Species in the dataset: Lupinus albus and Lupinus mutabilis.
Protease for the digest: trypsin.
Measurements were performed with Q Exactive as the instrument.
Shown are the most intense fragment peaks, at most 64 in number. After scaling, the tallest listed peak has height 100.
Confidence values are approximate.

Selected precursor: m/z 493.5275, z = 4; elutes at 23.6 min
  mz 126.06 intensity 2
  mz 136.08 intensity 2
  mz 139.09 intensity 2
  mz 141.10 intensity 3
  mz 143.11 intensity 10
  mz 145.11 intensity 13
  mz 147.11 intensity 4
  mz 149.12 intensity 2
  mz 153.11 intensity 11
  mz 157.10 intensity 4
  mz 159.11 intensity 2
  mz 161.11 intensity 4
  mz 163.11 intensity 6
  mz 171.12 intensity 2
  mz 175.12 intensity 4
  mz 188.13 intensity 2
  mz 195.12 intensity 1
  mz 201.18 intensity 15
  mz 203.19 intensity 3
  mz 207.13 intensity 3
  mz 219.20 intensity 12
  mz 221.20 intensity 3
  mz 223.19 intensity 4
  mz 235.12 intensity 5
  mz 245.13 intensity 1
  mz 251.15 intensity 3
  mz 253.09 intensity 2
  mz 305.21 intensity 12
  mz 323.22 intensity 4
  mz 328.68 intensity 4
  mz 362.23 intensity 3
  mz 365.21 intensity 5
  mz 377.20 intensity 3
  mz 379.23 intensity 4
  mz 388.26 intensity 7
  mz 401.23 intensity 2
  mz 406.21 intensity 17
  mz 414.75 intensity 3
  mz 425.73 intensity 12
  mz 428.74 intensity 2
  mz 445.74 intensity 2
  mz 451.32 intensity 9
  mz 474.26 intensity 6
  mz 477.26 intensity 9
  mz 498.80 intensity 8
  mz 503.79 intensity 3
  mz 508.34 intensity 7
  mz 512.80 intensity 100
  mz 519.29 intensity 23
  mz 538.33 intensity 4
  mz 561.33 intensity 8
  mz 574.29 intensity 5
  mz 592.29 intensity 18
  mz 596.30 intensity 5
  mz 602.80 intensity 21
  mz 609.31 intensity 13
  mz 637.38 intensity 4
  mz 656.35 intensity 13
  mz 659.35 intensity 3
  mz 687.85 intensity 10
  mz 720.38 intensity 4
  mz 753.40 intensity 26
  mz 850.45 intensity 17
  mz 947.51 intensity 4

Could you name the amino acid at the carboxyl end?
It is arginine (R).

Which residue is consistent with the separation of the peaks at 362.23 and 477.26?
Measured gap 115.03 versus residue mass 115.03: a match to aspartate (D).

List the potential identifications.
(itraq8)-GDDK(itraq8)PPPHLGSSR, 99%

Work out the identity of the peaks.
- 175.12: y1
- 406.21: y4
- 519.29: y5
- 656.35: y6
- 328.68: y6 2+
- 753.40: y7
- 377.20: y7 2+
- 850.45: y8
- 425.73: y8 2+
- 947.51: y9
- 474.26: y9 2+
- 362.23: b1
- 477.26: b2
- 592.29: b3
- 512.80: b4 2+
- 561.33: b5 2+
- 245.13: y2-NH3
- 503.79: b4-H2O 2+
- 207.13: int. PH-CO
- 235.12: int. PH
- 251.15: int. HL
- 305.21: tag ion

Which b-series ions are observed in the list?
b1, b2, b3, b4 and b5.